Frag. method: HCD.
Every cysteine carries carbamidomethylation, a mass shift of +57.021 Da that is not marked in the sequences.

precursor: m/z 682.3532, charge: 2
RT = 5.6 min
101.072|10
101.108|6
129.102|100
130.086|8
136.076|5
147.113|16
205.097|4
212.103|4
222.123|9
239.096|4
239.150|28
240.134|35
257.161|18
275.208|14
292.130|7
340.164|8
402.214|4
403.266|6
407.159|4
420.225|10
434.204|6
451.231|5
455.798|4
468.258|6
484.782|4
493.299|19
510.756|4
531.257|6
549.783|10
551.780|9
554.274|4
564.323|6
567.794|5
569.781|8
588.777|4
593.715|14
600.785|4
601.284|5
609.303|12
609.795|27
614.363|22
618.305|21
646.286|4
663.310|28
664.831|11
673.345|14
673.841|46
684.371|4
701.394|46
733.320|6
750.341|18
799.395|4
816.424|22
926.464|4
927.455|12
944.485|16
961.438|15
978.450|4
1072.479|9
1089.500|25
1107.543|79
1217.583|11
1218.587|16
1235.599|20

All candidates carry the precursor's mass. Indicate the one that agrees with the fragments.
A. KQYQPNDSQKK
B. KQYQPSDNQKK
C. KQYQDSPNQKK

C, that is, KQYQDSPNQKK. In terms of matched b and y ions, the counts are 15 for A, 15 for B and 19 for C.

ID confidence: 99%
Interpreted peaks: Imm-Q at 101.072, a1 at 101.108, y1-H2O at 129.102, y1-NH3 at 130.086, Imm-Y at 136.076, y1 at 147.113, int PN at 212.103, b2-H2O at 239.150, b2-NH3 at 240.134, b2 at 257.161, y2 at 275.208, int QY at 292.130, int PNQ at 340.164, b3-H2O at 402.214, y3 at 403.266, int YQD at 407.159, b3 at 420.225, int PNQK at 468.258, b4-NH3 at 531.257, y9^2 at 554.274, b10-NH3^2 at 600.785, b10-NH3^2 isotope at 601.284, b10^2 at 609.303, y10-NH3^2 at 609.795, y5 at 614.363, y10^2 at 618.305, b5-NH3 at 646.286, b5 at 663.310, parent-H2O^2 at 673.345, parent-NH3^2 at 673.841, y6-NH3 at 684.371, y6 at 701.394, b6-NH3 at 733.320, b6 at 750.341, y7-NH3 at 799.395, y7 at 816.424, y8-H2O at 926.464, y8-NH3 at 927.455, y8 at 944.485, b8 at 961.438, b9-NH3 at 1072.479, b9 at 1089.500, y9 at 1107.543, b10 at 1217.583, y10-NH3 at 1218.587, y10 at 1235.599